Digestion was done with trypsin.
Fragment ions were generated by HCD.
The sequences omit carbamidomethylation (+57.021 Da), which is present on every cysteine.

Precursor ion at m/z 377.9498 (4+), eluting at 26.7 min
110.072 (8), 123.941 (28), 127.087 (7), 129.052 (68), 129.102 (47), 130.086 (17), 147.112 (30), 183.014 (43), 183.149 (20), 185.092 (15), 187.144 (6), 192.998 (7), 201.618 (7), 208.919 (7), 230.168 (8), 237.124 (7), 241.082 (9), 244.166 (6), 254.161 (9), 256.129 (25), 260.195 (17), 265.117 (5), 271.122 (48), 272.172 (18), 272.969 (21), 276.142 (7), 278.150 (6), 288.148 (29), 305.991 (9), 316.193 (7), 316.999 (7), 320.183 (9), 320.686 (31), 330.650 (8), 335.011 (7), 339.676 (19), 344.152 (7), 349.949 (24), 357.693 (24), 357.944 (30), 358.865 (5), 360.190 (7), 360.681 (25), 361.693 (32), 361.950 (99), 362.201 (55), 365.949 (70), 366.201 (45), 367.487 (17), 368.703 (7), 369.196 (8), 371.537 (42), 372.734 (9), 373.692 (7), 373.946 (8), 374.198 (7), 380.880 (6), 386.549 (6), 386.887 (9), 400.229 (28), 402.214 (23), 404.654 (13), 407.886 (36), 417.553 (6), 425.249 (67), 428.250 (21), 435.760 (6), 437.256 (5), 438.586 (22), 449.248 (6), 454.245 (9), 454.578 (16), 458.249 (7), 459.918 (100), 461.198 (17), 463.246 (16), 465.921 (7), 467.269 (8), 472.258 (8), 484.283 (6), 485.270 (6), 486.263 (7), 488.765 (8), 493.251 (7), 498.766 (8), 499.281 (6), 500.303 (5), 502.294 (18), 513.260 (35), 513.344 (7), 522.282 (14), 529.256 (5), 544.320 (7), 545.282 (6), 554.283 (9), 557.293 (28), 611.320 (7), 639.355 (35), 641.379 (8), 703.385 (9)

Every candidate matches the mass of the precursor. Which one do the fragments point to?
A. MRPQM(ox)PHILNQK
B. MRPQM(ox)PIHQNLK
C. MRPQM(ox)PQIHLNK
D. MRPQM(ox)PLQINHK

Answer: B
Matched b and y ions by option: 11 for A, 13 for B, 9 for C and 11 for D.

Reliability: 99%
Ions assigned: {"y1 +K": 147.112, "y2 +L": 260.195, "y4 +QN": 502.294, "y5 +H": 639.355, "y5(2+)": 320.183, "y7(2+) +PI": 425.249, "y8(2+) +M(ox)": 498.766, "y10(2+) +PQ": 611.320, "y10(3+)": 407.886, "y11(3+) +R": 459.918, "b2 +MR": 288.148, "b4 +PQ": 513.260, "b5(2+) +M(ox)": 330.650, "y1-H2O": 129.102, "y1-NH3": 130.086, "y4-H2O": 484.283, "y4-NH3": 485.270, "y9-NH3(2+)": 554.283, "b2-NH3": 271.122, "parent-CH4SO(4+)": 361.950, "parent-NH3(4+)": 373.692, "internal-IHQN": 493.251, "internal-RPQM(ox)": 529.256, "internal-PIHQNL": 703.385, "imm H": 110.072, "parent-CH4SO(4+) iso1": 362.201, "parent-NH3(4+) iso1": 373.946, "parent-NH3(4+) iso2": 374.198}